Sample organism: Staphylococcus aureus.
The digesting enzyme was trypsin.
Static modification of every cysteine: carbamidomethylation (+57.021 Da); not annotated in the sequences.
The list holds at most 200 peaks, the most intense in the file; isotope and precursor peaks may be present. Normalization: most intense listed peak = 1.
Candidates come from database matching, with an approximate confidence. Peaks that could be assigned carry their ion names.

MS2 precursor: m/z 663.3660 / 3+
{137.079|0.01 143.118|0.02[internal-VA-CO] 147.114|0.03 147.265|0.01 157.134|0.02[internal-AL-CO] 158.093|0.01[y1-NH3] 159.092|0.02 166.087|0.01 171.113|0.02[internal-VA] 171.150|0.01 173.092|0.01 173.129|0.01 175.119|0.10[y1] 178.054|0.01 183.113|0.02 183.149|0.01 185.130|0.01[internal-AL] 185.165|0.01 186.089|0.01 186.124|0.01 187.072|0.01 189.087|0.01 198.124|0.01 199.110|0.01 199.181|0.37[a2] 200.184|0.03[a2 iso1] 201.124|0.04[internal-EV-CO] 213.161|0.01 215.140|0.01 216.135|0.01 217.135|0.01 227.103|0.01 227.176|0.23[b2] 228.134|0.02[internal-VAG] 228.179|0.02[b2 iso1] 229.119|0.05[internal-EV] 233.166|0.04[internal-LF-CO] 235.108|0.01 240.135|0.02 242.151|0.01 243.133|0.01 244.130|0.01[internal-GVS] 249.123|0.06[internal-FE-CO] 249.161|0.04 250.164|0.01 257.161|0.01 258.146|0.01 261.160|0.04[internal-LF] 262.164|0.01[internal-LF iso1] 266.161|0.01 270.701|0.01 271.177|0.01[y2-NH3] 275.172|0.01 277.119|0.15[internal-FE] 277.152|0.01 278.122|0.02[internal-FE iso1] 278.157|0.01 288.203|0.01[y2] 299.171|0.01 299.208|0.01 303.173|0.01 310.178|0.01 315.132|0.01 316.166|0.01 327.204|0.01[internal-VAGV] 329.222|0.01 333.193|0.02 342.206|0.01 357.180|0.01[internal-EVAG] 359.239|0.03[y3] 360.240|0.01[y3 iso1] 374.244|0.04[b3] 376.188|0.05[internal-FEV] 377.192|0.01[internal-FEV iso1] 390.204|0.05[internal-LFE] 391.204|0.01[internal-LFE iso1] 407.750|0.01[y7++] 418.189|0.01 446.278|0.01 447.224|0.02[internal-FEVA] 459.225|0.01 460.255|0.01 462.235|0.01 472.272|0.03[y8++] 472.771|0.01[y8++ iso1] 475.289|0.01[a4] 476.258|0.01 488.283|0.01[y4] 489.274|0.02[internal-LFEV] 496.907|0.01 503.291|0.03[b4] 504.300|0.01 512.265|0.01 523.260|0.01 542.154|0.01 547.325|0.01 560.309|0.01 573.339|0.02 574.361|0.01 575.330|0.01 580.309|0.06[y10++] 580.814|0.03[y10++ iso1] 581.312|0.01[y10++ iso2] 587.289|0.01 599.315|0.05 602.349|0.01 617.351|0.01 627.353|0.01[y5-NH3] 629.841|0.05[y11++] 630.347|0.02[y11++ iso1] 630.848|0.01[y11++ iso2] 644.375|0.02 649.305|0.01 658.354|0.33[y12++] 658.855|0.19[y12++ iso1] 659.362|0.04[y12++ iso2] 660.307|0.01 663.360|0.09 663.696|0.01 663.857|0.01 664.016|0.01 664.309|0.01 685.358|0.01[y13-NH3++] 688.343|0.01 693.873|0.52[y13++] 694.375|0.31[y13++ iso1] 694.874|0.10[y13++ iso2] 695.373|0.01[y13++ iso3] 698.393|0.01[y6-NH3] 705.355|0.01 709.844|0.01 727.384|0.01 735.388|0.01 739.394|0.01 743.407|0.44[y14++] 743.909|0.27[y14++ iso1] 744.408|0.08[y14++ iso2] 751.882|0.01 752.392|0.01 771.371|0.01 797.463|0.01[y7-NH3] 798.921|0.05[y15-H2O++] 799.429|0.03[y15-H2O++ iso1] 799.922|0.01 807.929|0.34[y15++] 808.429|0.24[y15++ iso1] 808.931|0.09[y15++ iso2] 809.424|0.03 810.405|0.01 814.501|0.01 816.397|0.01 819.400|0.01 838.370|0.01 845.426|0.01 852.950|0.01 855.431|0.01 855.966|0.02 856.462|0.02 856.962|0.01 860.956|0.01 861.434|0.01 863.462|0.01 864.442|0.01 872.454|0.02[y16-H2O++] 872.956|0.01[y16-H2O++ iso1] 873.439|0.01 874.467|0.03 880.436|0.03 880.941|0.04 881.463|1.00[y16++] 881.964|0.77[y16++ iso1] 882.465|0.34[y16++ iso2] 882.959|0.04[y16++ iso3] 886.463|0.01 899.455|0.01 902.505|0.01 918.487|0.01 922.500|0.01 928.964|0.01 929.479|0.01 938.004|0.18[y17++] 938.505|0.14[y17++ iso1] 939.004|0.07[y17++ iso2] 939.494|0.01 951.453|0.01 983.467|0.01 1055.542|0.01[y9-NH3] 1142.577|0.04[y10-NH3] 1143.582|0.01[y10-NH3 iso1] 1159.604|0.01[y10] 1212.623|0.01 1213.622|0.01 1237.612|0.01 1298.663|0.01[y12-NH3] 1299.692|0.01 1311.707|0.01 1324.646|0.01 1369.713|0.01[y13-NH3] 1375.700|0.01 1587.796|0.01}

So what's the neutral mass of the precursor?
1987.076 Da = 3 × (m/z − 1.00728).

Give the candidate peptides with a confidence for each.
ILFEVAGVSEEVAREALR
Match confidence: 0.99